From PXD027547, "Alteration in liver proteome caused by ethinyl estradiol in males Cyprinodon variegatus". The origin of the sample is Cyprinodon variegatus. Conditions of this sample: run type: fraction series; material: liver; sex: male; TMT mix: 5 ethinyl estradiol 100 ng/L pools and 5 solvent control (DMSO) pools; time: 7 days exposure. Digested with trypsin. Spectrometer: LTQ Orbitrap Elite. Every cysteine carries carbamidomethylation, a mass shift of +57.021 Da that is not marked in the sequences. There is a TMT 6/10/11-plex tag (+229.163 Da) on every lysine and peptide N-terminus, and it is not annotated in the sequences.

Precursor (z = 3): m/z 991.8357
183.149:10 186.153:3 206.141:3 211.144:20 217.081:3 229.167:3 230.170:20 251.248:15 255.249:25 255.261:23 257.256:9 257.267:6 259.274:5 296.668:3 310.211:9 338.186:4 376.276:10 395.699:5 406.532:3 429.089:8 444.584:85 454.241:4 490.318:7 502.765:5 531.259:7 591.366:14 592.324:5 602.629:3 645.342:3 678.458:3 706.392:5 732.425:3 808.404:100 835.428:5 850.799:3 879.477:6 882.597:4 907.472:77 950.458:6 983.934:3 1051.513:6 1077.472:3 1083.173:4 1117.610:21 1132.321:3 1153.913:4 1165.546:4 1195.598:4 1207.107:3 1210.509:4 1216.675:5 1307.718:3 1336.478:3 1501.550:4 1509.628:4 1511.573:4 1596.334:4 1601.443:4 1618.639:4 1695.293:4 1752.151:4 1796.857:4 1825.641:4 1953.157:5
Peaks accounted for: y1 = 376.276 | y2 = 490.318 | y3 = 591.366 | y4 = 706.392 | y5 = 835.428 | y6 = 950.458 | y7 = 1051.513 | y8 = 1165.546 | b3 = 592.324 | b5 = 808.404 | b6 = 907.472 | b8 = 1117.610 | b9 = 1216.675 | a6 = 879.477 | int PL-CO = 183.149 | int PL = 211.144 | int TD = 217.081 | int VPL = 310.211 | whole tag = 230.170
Candidate peptides: {"TFNTDVPLVLMNSFNTDEDTNK": "99%"}
Modified residues: only the fixed ones; Elemental formula: C124[13C]8H207N29[15N]2O44S; Calculated monoisotopic mass: 2972.4843 Da; Share of listed intensity explained: 52%; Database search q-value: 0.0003